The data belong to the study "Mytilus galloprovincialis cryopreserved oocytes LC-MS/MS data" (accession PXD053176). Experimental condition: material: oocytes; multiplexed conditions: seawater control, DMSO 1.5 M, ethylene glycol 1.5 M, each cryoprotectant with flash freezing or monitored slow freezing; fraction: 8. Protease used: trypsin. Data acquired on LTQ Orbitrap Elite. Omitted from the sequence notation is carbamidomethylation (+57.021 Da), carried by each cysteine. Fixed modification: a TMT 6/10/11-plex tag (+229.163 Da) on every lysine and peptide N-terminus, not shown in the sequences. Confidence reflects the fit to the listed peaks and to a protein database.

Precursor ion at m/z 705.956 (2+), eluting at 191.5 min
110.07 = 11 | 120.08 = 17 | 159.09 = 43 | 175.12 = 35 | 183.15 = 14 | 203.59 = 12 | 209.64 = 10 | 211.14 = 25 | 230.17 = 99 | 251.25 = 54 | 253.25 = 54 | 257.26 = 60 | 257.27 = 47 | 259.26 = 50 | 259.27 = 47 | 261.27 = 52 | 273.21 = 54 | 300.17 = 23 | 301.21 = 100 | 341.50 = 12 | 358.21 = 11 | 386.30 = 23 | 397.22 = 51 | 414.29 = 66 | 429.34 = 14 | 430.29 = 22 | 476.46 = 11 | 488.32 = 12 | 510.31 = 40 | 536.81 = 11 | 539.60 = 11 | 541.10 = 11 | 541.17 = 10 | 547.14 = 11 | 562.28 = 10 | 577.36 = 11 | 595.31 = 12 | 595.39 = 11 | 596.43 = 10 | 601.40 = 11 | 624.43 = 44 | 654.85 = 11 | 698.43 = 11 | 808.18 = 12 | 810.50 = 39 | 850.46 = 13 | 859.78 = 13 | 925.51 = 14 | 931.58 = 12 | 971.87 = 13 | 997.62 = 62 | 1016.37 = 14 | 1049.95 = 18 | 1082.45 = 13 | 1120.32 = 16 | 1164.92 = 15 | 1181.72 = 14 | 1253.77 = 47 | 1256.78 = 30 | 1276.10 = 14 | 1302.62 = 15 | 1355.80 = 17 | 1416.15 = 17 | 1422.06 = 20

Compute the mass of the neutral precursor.
Subtract 1.00728 from the m/z and multiply the result by 2: 1409.897 Da.

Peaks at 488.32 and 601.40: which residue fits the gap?
Between the peaks lies a gap of 113.08, matching leucine or isoleucine (L/I), for which the residue mass is 113.08.

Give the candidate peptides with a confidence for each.
- AIPLWLLLSR, 98%

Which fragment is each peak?
175.12 y1
488.32 y4
601.40 y5
997.62 y8
301.21 b1
414.29 b2
624.43 b4
810.50 b5
358.21 y3-NH3
273.21 a1
386.30 a2
596.43 a4
397.22 internal PLW
510.31 internal IPLW
159.09 W immonium
230.17 intact tag

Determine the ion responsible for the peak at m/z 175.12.
The ion y1 accounts for m/z 175.12: the last residue (R), charge 1+.

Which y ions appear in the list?
y1, y4, y5 and y8.